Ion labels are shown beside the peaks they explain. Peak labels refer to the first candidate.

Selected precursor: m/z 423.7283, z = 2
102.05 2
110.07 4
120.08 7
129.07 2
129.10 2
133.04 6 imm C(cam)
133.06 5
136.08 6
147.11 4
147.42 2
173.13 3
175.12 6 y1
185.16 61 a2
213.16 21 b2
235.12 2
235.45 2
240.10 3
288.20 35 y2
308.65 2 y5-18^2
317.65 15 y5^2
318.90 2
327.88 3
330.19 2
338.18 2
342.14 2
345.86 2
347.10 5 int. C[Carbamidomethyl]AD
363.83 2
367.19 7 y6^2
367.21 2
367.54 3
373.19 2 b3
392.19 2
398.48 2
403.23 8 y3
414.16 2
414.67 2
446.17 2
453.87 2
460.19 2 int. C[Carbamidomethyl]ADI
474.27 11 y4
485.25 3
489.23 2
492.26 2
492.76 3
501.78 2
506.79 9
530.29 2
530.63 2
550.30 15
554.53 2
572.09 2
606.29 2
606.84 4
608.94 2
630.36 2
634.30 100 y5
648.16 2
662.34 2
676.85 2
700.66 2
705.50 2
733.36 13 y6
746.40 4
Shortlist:
  LVC[Carbamidomethyl]ADIR	0.99
Modifications: carbamidomethylation on C3 | Molecular formula: C35H63N11O11S | Precursor error: -1.0 ppm | Bond coverage: 6 of 6 | Neutral mass: 845.442 Da | Order not shown by the fragments: none

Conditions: Sample details: run type: standard. The experiment used HCD for fragmentation. The peptides are synthetic standards.